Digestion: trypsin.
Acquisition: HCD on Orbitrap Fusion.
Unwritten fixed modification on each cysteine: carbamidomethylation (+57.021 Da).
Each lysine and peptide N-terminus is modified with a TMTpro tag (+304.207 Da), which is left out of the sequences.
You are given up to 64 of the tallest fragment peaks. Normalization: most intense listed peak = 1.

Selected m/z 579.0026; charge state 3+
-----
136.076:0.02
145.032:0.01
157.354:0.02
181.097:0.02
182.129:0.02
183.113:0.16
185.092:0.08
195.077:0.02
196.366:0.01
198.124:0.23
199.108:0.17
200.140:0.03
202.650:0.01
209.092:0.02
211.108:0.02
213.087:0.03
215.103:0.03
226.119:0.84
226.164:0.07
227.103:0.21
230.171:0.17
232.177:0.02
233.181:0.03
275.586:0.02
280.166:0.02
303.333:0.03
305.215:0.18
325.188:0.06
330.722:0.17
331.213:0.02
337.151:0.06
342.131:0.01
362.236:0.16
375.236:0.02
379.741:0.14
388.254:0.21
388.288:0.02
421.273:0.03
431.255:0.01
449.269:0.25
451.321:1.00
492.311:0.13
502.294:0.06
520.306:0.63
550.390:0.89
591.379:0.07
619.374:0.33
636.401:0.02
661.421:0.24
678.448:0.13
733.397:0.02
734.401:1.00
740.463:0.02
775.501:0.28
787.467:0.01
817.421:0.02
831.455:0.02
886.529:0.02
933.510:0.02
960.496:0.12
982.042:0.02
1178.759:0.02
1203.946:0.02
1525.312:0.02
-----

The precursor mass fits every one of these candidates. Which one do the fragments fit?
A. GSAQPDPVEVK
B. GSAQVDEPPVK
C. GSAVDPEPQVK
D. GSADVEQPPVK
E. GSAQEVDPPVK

The answer is C.

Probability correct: 99%
Peak identities: internal DP-28 at 185.09; internal PQ-28 at 198.12; internal PE-28 at 199.11; internal PE-18 at 209.09; internal DP at 213.09; internal VD at 215.10; internal PQ at 226.12; y1^2+ at 226.16; internal PE at 227.10; cleaved tag at 305.22; internal PQV at 325.19; y3-17^2+ at 331.21; internal DPE at 342.13; b1 at 362.24; y4-17^2+ at 379.74; y4^2+ at 388.25; a2 at 421.27; b2-18 at 431.26; b2 at 449.27; y1 at 451.32; a3 at 492.31; b3-18 at 502.29; b3 at 520.31; y2 at 550.39; a4 at 591.38; b4 at 619.37; y3-17 at 661.42; y3 at 678.45; b5 at 734.40; y4 at 775.50; b6 at 831.46; y5-18 at 886.53; b7 at 960.50